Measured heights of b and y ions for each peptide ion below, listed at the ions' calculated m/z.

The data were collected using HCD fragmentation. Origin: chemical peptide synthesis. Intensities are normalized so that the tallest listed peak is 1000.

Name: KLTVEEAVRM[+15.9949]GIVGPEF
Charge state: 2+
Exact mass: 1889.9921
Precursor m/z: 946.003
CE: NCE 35
#m/z,INTENSITY,Ion
166.09,361,y1
242.19,616,b2
295.13,127,y2
343.23,333,b3
392.18,1000,y3
442.30,154,b4
449.20,670,y4
548.27,187,y5
571.34,105,b5
615.83,212,b11++
672.37,273,b12++
721.91,92,b13++
771.42,128,b7
863.46,134,b16++
870.49,120,b8
1026.59,186,b9
1120.58,114,y10
1191.62,134,y11
1343.74,175,b12
1449.70,111,y13

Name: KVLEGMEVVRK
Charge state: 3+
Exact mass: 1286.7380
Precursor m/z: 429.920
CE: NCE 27
#m/z,INTENSITY,Ion
147.11,488,y1
228.17,69,b2
251.18,319,y4++
303.21,112,y2
315.70,109,y5++
402.28,695,y3
409.73,130,y7++
474.25,171,y8++
501.35,764,y4
527.32,530,b5
530.79,1000,y9++
571.32,134,b10++
580.33,721,y10++
658.36,287,b6
761.43,82,y6
787.40,273,b7
818.46,379,y7
947.50,311,y8

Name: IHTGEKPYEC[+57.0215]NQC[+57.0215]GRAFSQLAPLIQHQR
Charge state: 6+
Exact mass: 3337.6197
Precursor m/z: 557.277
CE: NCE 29
#m/z,INTENSITY,Ion
175.12,35,y1
220.62,7,y3++
251.15,189,b2
297.84,108,y7+++
303.18,38,y2
321.52,15,y8+++
341.19,49,y5++
352.20,32,b3
397.74,70,y6++
440.24,87,y3
446.26,1000,y7++
463.74,12,b8++
481.78,193,y8++
486.55,6,b12+++
528.26,45,b9++
538.32,54,y9++
568.30,172,y4
574.66,19,y15+++
608.28,32,b10++
628.00,32,y16+++
634.62,10,b16+++
665.30,26,b11++
681.38,176,y5
683.64,23,b17+++
712.65,115,b18+++
755.34,80,b19+++
794.46,55,y6
891.52,60,y7
1068.47,21,b18++
1132.50,24,b19++

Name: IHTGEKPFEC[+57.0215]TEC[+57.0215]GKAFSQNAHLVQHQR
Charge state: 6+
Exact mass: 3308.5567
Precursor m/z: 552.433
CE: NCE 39
#m/z,INTENSITY,Ion
175.12,277,y1
220.62,84,y3++
251.15,1000,b2
284.65,13,y4++
303.18,340,y2
306.51,62,y7+++
330.19,15,y8+++
334.19,57,y5++
352.20,76,b3
382.21,20,b7++
390.73,59,y6++
409.22,8,b4
440.24,347,y3
455.74,11,b8++
459.26,210,y7++
494.78,49,y8++
520.26,51,b9++
538.26,61,b5
551.80,59,y9++
555.30,16,y14+++
568.30,343,y4
600.28,8,b10++
615.83,20,y10++
627.65,17,y16+++
659.34,109,y11++
666.36,16,b6
667.36,465,y5
704.34,14,y18+++
732.88,74,y12++
768.39,69,y13++
780.45,328,y6
798.36,17,b21+++
860.95,27,y15++
917.51,132,y7
940.97,24,y16++
988.54,41,y8
1005.49,11,y17++
1102.59,42,y9
1317.68,22,y11
1464.75,14,y12
1535.78,10,y13

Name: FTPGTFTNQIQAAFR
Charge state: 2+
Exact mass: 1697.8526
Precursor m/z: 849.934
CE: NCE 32
#m/z,INTENSITY,Ion
175.12,76,y1
249.12,85,b2
322.19,84,y2
393.22,90,y3
403.20,58,b4
464.26,146,y4
504.25,38,b5
524.78,5,y9++
592.32,253,y5
598.31,8,y10++
648.84,9,y11++
651.31,7,b6
677.35,10,y12++
705.40,211,y6
725.88,1000,y13++
776.40,52,y14++
833.46,143,y7
947.51,244,y8
1048.55,345,y9
1195.62,201,y10
1296.67,71,y11
1353.69,125,y12
1450.74,197,y13

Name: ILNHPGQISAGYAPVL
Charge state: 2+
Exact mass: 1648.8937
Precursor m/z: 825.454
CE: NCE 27
#m/z,INTENSITY,Ion
132.10,3,y1
227.18,9,b2
231.17,78,y2
328.22,1000,y3
341.22,7,b3
399.26,162,y4
478.28,42,b4
480.77,9,b9++
516.29,13,b10++
544.80,66,b11++
562.32,5,y5
575.33,13,b5
626.33,76,b12++
632.35,7,b6
661.85,107,b13++
690.38,5,y7
710.37,88,b14++
760.41,68,b7
873.49,100,b8
960.53,31,b9
1031.56,55,b10
1088.58,108,b11
1251.65,222,b12
1322.69,744,b13
1518.81,5,b15

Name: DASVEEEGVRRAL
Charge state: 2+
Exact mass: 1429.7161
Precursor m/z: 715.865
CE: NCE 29
#m/z,INTENSITY,Ion
132.10,4,y1
187.07,37,b2
203.14,8,y2
274.10,84,b3
336.22,87,y6++
359.24,30,y3
373.17,26,b4
400.74,129,y7++
465.26,151,y8++
502.21,16,b5
515.34,6,y4
529.78,13,y9++
579.32,15,y10++
614.80,91,b11++
622.83,53,y11++
631.26,14,b6
650.32,46,b12++
658.35,1000,y12++
671.43,52,y6
760.30,11,b7
800.47,14,y7
929.52,10,y8
1058.56,10,y9
1072.49,10,b10

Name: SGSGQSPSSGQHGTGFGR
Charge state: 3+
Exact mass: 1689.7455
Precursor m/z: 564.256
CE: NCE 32
#m/z,INTENSITY,Ion
145.06,206,b2
175.12,44,y1
232.09,56,b3
232.14,26,y2
289.11,50,b4
366.18,116,y7++
379.21,20,y3
417.17,37,b5
430.21,18,y8++
436.23,53,y4
458.72,48,y9++
502.24,109,y10++
545.75,133,y11++
594.28,1000,y12++
637.80,538,y13++
701.83,191,y14++
730.34,117,y15++
731.36,269,y7
773.85,94,y16++
859.42,35,y8
916.44,38,y9
1003.47,26,y10
1090.50,23,y11
1187.56,36,y12

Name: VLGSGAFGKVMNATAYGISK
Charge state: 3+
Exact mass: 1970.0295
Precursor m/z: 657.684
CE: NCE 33
#m/z,INTENSITY,Ion
147.11,165,y1
213.16,779,b2
234.14,575,y2
270.18,171,b3
347.23,81,y3
357.21,59,b4
404.25,391,y4
567.31,288,y5
581.31,24,b12++
638.35,237,y6
641.84,55,y12++
670.36,203,y13++
739.40,238,y7
743.89,248,y14++
779.41,76,y15++
807.92,246,y16++
810.44,150,y8
851.44,161,y17++
879.95,1000,y18++
916.53,27,b10
924.48,226,y9
936.49,176,y19++
1055.52,300,y10
1154.59,254,y11
1282.68,35,y12
1339.70,122,y13
1486.77,53,y14

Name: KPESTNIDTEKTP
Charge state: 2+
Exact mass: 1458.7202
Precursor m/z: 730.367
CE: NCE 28
#m/z,INTENSITY,Ion
116.07,51,y1
217.12,165,y2
226.15,48,b2
345.21,28,y3
355.20,23,b3
442.23,14,b4
443.22,7,b8++
493.74,11,b9++
543.28,11,b5
558.26,12,b10++
622.31,103,b11++
657.32,30,b6
666.32,26,y12++
672.84,1000,b12++
690.33,11,y6
770.40,55,b7
885.43,89,b8
917.46,3,y8
986.48,51,b9
1105.54,5,y10
1115.52,199,b10
1234.58,11,y11
1243.62,107,b11
1331.63,9,y12
1344.66,4,b12

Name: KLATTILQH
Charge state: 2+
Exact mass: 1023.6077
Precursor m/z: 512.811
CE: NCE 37
#m/z,INTENSITY,Ion
156.08,1000,y1
242.19,81,b2
284.14,157,y2
313.22,57,b3
371.25,3,b7++
397.22,252,y3
414.27,19,b4
510.30,81,y4
515.32,40,b5
611.35,95,y5
628.40,111,b6
712.40,90,y6
741.49,59,b7
783.44,198,y7
869.55,28,b8
896.52,75,y8